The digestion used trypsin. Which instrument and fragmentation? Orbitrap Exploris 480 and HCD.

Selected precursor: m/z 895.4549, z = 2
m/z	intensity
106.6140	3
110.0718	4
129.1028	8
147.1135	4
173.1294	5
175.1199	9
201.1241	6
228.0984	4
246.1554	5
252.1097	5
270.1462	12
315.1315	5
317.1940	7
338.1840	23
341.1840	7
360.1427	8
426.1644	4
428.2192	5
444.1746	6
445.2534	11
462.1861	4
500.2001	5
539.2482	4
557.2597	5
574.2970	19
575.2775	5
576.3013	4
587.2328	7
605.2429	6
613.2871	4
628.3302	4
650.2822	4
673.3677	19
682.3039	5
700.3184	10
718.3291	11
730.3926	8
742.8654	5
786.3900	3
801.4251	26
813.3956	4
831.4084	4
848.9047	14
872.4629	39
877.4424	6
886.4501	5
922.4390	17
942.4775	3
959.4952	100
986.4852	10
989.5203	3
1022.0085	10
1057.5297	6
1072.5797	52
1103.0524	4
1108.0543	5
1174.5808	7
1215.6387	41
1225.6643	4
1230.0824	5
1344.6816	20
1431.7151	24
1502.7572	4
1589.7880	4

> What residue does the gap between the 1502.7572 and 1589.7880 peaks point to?
For a gap of 87.0308, the match is serine (S), with residue mass 87.0320.

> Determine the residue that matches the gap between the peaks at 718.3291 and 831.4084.
Measured gap 113.0793 versus residue mass 113.0841: a match to leucine or isoleucine (L/I).

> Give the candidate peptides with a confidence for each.
ISSASEE(me)LSAQVEQAAR
P(correct): 90%

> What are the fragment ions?
959.50 y9, 1072.58 y10, 1215.64 y11, 872.46 y8, 801.43 y7, 1431.72 y13, 1344.68 y12, 574.30 y5, 673.37 y6, 270.15 b3-H2O, 718.33 b7, 445.25 y4, 700.32 b7-H2O, 175.12 y1, 360.14 internal-SEE(me), 341.18 b4-H2O, 317.19 y3, 201.12 b2, 428.22 b5-H2O, 557.26 b6-H2O, 246.16 y2, 886.45 prec-H2O²⁺, 173.13 a2, 1502.76 y14, 813.40 b8-H2O, 1589.79 y15, 831.41 b8, 786.39 y15-H2O²⁺, 942.48 y9-NH3

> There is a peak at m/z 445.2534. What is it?
m/z 445.2534 is labelled y4, which refers to the last 4 residues (QAAR), charge 1+.

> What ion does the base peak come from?
At m/z 959.4952: y9, corresponding to the last 9 residues (SAQVEQAAR), charge 1+.

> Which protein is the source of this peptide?
Methyl-accepting chemotaxis protein (DVU_0608, Q72EH0, Nitratidesulfovibrio vulgaris), residues 408 to 424.

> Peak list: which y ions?
y1, y2, y3, y4, y5, y6, y7, y8, y9, y10, y11, y12, y13, y14 and y15.